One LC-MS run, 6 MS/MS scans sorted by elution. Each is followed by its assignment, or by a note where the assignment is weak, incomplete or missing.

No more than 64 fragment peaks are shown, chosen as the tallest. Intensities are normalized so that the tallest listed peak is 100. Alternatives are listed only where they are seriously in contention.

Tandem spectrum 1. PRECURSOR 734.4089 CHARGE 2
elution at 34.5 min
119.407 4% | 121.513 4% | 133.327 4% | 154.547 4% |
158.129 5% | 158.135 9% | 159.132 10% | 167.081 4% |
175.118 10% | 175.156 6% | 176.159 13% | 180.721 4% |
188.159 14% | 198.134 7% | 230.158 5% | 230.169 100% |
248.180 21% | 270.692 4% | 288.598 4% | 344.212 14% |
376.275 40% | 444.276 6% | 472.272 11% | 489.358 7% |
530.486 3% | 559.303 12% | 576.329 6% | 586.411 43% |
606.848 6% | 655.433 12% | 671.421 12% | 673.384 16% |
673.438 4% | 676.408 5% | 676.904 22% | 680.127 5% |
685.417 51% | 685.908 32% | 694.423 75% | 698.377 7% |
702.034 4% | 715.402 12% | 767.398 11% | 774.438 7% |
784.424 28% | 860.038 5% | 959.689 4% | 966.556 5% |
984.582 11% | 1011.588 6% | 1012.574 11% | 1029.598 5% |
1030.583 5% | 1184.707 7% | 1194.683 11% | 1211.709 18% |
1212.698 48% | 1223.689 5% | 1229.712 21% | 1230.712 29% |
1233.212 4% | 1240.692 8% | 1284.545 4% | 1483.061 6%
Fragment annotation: 376.275 y1; 489.358 y2; 586.411 y3; 344.212 b1; 472.272 b2; 559.303 b3; 715.402 b4; 655.433 y4-H3PO4; 698.377 b4-NH3; 784.424 b5-H3PO4; 444.276 a2; 685.417 p-H3PO4++; 230.169 whole tag
Assignment: (tmt)-NQSRS(ph)PIK(tmt), probability 0.99
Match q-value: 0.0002
Species: Homo sapiens

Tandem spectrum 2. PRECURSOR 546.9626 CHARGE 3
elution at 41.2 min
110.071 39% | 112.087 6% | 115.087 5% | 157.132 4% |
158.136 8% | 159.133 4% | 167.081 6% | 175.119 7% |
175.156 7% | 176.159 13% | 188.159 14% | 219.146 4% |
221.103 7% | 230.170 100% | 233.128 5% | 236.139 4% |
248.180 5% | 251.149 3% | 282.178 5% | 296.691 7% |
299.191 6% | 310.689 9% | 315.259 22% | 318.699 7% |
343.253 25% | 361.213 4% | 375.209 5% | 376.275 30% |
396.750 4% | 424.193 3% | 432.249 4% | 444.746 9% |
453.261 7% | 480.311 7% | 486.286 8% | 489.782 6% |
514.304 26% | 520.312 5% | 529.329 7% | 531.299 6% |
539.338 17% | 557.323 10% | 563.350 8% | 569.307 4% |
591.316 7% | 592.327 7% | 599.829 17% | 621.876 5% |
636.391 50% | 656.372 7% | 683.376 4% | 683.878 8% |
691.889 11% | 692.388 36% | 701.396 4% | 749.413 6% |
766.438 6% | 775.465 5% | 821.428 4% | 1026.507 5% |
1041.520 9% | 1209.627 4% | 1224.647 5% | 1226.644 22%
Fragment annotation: 376.275 y1; 539.338 y2; 636.391 y3; 318.699 y3++; 396.750 y4++; 489.782 y6++; 343.253 b1; 480.311 b2; 424.193 b5++; 775.465 y4-NH3; 531.299 y7-H3PO4++; 599.829 y8-H3PO4++; 563.350 b3-H3PO4; 282.178 b3-H3PO4++; 310.689 b4-H3PO4++; 749.413 b5-H3PO4; 375.209 b5-H3PO4++; 453.261 b6-H3PO4++; 315.259 a1; 514.304 p-H3PO4+++; 110.071 H immonium; 112.087 R-NH3 immonium; 230.170 whole tag
Assignment: (tmt)-IHT(ph)GERPYK(tmt), probability 0.80 or (tmt)-LHT(ph)GERPYK(tmt), probability 0.20
I/L variants: identical fragment masses.

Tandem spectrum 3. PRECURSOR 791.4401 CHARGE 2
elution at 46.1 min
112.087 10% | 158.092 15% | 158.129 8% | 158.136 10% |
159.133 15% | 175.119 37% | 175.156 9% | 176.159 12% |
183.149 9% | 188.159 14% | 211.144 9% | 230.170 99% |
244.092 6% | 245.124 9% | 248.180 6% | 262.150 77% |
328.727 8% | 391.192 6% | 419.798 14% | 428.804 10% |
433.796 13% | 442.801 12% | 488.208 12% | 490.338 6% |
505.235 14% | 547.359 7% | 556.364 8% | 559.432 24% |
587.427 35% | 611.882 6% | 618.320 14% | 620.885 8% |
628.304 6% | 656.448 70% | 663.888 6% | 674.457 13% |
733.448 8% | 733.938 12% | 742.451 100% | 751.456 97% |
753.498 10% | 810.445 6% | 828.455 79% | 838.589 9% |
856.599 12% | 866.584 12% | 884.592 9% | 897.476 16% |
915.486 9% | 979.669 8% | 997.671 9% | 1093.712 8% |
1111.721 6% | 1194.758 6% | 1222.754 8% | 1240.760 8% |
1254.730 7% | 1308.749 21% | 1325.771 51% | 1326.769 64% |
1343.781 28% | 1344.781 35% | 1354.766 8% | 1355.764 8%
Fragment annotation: 175.119 y1; 262.150 y2; 391.192 y3; 505.235 y4; 618.320 y5; 828.455 y7; 587.427 b1; 158.092 y1-NH3; 245.124 y2-NH3; 488.208 y4-NH3; 810.445 y7-H2O; 897.476 y8-H3PO4; 656.448 b2-H3PO4; 753.498 b3-H3PO4; 866.584 b4-H3PO4; 433.796 b4-H3PO4++; 979.669 b5-H3PO4; 490.338 b5-H3PO4++; 1093.712 b6-H3PO4; 547.359 b6-H3PO4++; 1222.754 b7-H3PO4; 611.882 b7-H3PO4++; 559.432 a1; 742.451 p-H3PO4++; 183.149 PI-CO internal; 211.144 PI internal; 244.092 NE internal; 112.087 R-NH3 immonium; 230.170 whole tag
Assignment: (tmt)-K(tmt)S(ph)PIINESR, probability 0.99
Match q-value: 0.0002
Species: Homo sapiens

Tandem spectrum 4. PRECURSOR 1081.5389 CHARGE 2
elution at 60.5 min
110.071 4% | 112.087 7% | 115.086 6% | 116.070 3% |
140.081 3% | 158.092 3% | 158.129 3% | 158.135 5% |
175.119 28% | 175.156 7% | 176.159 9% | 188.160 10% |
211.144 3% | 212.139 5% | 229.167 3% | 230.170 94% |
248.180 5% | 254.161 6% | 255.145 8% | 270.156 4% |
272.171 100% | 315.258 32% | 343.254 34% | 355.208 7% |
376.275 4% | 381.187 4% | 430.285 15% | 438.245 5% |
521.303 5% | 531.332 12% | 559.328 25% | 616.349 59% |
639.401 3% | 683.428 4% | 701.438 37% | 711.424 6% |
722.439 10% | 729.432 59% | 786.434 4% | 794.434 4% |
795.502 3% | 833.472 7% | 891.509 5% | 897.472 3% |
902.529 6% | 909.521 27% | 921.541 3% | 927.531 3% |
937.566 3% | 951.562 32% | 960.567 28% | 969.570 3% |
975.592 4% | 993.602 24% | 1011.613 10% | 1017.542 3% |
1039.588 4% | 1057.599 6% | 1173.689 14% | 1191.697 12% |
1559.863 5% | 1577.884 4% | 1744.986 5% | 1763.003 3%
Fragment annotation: 175.119 y1; 272.171 y2; 343.254 b1; 430.285 b2; 559.328 b3; 616.349 b4; 729.432 b5; 158.092 y1-NH3; 254.161 y2-H2O; 255.145 y2-NH3; 355.208 y3-H3PO4; 1057.599 y7-H3PO4; 711.424 b5-H2O; 909.521 b7-H3PO4; 315.258 a1; 531.332 a3; 701.438 a5; 211.144 LP internal; 112.087 R-NH3 immonium; 230.170 whole tag
Assignment: (tmt)-ISEGLPT(ph)PTK(tmt)M(ox)T(ph)PR, probability 0.90 or (tmt)-ISEGLPTPT(ph)K(tmt)M(ox)T(ph)PR, probability 0.05
The peaks do not settle the modification site.
Species: Homo sapiens

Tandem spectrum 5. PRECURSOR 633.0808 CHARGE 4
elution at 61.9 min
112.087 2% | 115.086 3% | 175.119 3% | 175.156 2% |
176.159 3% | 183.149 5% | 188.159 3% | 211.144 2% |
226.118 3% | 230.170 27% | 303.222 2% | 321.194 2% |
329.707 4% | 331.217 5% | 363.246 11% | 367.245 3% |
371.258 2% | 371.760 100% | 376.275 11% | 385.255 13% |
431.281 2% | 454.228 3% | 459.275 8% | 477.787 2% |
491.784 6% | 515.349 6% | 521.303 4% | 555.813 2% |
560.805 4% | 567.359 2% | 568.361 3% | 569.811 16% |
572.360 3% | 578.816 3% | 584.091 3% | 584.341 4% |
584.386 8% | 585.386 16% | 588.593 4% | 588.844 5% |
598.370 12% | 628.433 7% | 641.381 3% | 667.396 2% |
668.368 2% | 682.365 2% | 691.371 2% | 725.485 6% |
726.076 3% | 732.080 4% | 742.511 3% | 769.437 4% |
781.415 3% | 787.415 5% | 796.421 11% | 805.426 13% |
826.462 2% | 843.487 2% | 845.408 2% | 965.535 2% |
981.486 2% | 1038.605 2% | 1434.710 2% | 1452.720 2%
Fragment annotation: 376.275 y1; 742.511 y4; 371.760 y4++; 598.370 y8++; 331.217 b1; 459.275 b2; 572.360 b3; 515.349 y2-NH3; 628.433 y3-NH3; 725.485 y4-NH3; 363.246 y4-NH3++; 641.381 b4-H3PO4; 769.437 b5-H3PO4; 826.462 b6-H3PO4; 491.784 b7-H3PO4++; 845.408 b13-H3PO4++; 303.222 a1; 431.281 a2; 183.149 PL-CO internal; 211.144 PL internal; 226.118 PQ internal; 367.245 PLR internal; 454.228 PQLD internal; 112.087 R-NH3 immonium; 230.170 whole tag
Assignment: (tmt)-TQLS(ph)QGRSS(ph)PQLDPLRK(tmt), probability 0.85 or (tmt)-TQLS(ph)QGRS(ph)SPQLDPLRK(tmt), probability 0.10
The peaks do not settle the modification site.
Species: Homo sapiens

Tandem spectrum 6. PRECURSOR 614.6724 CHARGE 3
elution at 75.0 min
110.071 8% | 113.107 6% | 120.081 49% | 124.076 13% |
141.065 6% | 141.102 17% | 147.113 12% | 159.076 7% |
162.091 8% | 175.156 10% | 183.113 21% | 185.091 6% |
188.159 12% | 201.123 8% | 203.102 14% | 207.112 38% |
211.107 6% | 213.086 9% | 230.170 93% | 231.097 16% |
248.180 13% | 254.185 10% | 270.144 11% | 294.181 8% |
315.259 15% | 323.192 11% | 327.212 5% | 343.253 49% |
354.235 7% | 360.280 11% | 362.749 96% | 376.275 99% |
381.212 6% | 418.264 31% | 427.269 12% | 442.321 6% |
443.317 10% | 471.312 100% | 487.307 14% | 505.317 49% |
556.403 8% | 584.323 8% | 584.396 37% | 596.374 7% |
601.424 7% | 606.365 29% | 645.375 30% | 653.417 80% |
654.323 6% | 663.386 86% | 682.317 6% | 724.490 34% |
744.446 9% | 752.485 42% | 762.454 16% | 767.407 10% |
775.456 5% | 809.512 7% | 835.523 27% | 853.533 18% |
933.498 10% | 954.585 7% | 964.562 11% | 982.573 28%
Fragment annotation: 376.275 y1; 505.317 y2; 606.365 y3; 663.386 y4; 762.454 y5; 343.253 b1; 471.312 b2; 584.396 b3; 487.307 y2-H2O; 645.375 y4-H2O; 323.192 y4-H2O++; 744.446 y5-H2O; 653.417 b4-H3PO4; 752.485 b5-H3PO4; 853.533 b6-H3PO4; 933.498 b6-H2O; 982.573 b7-H3PO4; 315.259 a1; 443.317 a2; 556.403 a3; 141.065 GT-H2O internal; 159.076 GT internal; 183.113 VT-H2O internal; 201.123 VT internal; 203.102 TE-CO internal; 213.086 TE-H2O internal; 231.097 TE internal; 230.170 whole tag
Assignment: (tmt)-LQLS(ph)VTEVGTEK(tmt), probability 0.99
Species: Homo sapiens

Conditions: This sample is of Homo sapiens origin. Experimental condition: strain: KKU-100; material: biliary tract cancer cells; extract: IMAC phosphopeptide enrichment. Protease for the digest: trypsin. MS used: Q Exactive.